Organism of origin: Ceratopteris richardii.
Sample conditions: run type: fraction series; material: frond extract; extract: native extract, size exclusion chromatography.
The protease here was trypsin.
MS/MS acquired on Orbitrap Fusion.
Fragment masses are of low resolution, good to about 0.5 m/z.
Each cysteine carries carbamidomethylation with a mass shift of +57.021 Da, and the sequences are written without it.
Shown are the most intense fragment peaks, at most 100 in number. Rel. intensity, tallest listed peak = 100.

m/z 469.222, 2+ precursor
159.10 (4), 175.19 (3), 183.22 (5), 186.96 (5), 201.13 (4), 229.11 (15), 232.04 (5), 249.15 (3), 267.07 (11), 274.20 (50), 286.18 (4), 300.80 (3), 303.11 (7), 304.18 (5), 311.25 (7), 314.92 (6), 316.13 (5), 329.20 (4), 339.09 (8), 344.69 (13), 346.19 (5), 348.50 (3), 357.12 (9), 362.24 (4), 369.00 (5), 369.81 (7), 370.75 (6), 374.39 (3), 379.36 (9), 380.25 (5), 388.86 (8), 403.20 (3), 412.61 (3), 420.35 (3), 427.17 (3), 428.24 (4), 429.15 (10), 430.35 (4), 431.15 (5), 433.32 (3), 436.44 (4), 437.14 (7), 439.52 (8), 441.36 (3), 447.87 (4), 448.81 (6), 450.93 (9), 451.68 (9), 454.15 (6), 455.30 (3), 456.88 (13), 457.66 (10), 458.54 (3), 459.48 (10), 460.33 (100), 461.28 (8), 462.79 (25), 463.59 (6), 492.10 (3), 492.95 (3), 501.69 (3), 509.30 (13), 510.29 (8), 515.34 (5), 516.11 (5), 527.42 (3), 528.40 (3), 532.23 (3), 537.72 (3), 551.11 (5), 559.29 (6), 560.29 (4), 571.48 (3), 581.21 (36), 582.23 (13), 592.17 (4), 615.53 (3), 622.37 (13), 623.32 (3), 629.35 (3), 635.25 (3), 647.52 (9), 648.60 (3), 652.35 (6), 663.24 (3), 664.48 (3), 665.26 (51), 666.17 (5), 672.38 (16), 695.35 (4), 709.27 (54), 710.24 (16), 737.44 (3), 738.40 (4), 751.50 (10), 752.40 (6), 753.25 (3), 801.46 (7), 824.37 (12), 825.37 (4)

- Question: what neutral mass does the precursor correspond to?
  Result 936.429 Da; calc: (m/z − 1.00728) × 2.

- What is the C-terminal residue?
  Arginine (R).

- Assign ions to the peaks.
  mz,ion
232.04,y2 +GR
303.11,y3 +A
581.21,y5 +DY
652.35,y6 +A
709.27,y7 +G
824.37,y8 +D
229.11,b2 +LD
357.12,b4 +GA
339.09,b4-18
454.15,b5-18
201.13,a2
460.33,precursor-18^2+
582.23,y5 iso1
710.24,y7 iso1
825.37,y8 iso1

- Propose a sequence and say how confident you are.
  {"LDGADYAGR": "very high, 99%"}

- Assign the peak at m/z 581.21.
  What appears at m/z 581.21 is y5, namely the last 5 residues (DYAGR), charge 1+.

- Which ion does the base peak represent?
  The m/z 460.33 peak is precursor-18^2+, meaning the whole peptide after loss of water.

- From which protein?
  RRM domain-containing protein (KP509_20G084200, A0A8T2SJ09), residues 163 to 171.